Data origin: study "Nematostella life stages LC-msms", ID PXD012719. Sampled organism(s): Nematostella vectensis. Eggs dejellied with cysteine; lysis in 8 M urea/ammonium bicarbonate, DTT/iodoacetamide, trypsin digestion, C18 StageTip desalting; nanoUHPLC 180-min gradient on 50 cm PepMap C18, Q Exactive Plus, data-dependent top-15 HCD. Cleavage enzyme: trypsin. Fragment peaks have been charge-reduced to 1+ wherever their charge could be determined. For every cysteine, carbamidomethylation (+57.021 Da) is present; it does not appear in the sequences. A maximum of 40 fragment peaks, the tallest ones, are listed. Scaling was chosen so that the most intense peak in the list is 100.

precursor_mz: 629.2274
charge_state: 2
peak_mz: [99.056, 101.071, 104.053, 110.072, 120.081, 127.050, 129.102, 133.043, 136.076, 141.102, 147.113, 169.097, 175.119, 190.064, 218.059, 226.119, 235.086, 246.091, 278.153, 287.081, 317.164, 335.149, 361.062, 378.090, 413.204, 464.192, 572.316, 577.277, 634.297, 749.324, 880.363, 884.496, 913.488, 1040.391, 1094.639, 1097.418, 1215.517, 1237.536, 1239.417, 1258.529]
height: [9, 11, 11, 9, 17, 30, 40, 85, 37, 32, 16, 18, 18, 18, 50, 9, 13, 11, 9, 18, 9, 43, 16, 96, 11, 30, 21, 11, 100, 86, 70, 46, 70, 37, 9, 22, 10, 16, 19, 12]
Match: CGCMDGLECR
Match probability: 99%
Mods: only the fixed ones; Calculated monoisotopic mass: 1256.4406 Da; Bond coverage: 9 of 9; Organism: Nematostella vectensis; Order not fixed by the main ion series: none
Marked peaks: 175.12 [y1], 335.15 [y2], 464.19 [y3], 577.28 [y4], 634.30 [y5], 749.32 [y6], 880.36 [y7], 1040.39 [y8], 1097.42 [y9], 218.06 [b2], 378.09 [b3], 133.04 [a1], 190.06 [a2], 104.05 [imm M]